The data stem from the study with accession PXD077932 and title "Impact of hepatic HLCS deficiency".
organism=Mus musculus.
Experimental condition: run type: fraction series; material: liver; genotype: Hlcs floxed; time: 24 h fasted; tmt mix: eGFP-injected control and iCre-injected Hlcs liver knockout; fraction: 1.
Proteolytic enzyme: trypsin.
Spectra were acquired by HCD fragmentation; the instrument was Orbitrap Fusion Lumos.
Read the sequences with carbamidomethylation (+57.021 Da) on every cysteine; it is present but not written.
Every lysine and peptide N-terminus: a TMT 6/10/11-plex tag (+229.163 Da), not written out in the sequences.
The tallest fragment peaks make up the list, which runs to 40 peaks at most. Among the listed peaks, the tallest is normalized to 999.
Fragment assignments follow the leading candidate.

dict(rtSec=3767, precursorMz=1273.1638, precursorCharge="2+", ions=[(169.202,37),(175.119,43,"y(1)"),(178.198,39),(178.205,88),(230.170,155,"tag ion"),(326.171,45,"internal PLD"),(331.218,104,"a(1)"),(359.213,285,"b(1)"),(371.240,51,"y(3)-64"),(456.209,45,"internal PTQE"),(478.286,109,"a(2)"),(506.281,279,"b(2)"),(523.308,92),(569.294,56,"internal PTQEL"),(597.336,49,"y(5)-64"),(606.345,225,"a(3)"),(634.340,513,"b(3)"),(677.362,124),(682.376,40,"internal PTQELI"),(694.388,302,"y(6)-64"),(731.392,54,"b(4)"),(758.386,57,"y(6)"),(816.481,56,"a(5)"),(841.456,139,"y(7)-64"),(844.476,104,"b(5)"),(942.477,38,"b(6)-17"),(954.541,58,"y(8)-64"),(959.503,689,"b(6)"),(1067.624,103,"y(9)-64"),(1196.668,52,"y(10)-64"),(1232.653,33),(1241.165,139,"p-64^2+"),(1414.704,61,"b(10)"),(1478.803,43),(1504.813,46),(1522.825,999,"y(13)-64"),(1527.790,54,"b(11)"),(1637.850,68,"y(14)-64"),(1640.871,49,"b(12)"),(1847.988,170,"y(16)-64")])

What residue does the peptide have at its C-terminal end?
It is arginine (R).

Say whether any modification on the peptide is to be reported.
Yes, modified as follows: oxidation on M18.

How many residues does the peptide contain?
19 amino acid residues.

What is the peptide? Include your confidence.
EFQPLDPTQELIFPPELM[+15.9949]R (confidence 0.99)